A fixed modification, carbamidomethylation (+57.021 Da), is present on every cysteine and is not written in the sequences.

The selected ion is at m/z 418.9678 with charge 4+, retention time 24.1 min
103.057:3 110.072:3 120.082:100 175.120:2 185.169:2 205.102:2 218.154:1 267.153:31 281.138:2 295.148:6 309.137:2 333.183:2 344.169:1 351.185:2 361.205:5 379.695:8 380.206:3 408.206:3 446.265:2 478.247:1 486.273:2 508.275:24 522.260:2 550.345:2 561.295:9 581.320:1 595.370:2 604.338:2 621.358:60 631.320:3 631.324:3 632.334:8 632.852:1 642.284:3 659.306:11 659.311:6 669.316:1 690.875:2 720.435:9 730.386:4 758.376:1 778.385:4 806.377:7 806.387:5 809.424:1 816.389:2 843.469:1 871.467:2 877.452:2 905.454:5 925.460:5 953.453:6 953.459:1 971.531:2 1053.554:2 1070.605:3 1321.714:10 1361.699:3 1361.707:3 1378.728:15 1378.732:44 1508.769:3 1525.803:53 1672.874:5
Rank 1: FFGGGHVNHVLFWR (prob. 99%)
Elemental formula: C82H109N23O16
Calculated mass: 1671.8423 Da
Error: -0.1 ppm
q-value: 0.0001
Precursor neutral mass: 1671.842 Da
Stretches of unproven order: none
Peak assignments: 110.072 [immonium H] | 120.082 [immonium F] | 175.120 [y1+] | 205.102 [int FG] | 267.153 [a2+] | 295.148 [b2+] | 309.137 [int GGGH] | 351.185 [int HVN] | 361.205 [y2+] | 408.206 [int GHVN] | 486.273 [y7++] | 508.275 [y3+] | 604.338 [y9++] | 621.358 [y4+] | 632.852 [y10++] | 720.435 [y5+] | 816.389 [b8+] | 925.460 [a9+] | 953.453 [b9+] | 971.531 [y7+] | 1070.605 [y8+] | 1321.714 [y11+] | 1361.699 [y12-NH3+] | 1378.728 [y12+] | 1508.769 [y13-NH3+] | 1525.803 [y13+] | 1672.874 [p+]

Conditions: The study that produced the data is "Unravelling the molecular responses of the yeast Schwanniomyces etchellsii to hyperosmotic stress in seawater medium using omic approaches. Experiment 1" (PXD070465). Sample conditions: organism: Schwanniomyces etchellsii; strain: CECT 11406; material: yeast cells. Proteins were subjected to digestion with trypsin. The instrument in this experiment was TripleTOF 6600+.